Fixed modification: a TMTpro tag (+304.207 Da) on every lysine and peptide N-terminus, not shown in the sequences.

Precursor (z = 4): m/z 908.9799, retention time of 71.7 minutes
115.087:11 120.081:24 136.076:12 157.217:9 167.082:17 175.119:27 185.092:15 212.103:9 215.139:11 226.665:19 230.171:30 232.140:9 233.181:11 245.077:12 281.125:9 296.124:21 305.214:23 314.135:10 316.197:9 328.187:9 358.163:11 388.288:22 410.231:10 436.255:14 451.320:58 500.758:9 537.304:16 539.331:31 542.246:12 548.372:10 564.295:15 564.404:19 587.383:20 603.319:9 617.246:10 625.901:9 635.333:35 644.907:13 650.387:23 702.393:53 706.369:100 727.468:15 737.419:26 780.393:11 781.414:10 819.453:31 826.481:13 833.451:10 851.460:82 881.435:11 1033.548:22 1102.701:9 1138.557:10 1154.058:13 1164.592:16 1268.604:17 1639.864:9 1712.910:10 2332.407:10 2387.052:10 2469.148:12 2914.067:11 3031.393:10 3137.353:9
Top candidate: MTLSNPSELDELMSEEAYEKYIK (0.99)
Matched intensity: 34% | Bond coverage: 11 of 22 | Protein match: Glycine cleavage system H protein, mitochondrial (GCSH, P23434) | Residues the ladder does not order: P6-E8, L9-E15, E16-Y18, E19-K20
Explained peaks:
imm. Y: 136.08
internal PSE-H2O: 296.12
cleaved tag: 305.21
internal PSE: 314.14
internal ELD: 358.16
b1: 436.26
y1: 451.32
b2: 537.30
internal PSELD: 542.25
y2: 564.40
y5++: 644.91
b3: 650.39
y3: 727.47
b4: 737.42
y8++: 826.48
b5-H2O: 833.45
b5: 851.46
b8: 1164.59

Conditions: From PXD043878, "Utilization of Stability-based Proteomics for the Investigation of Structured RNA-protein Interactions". Species sampled: Homo sapiens. Sample conditions: strain: LNCaP; material: nuclear lysate. Proteins were proteolysed with trypsin. Precursors were fragmented using HCD; instrument: Orbitrap Exploris 480.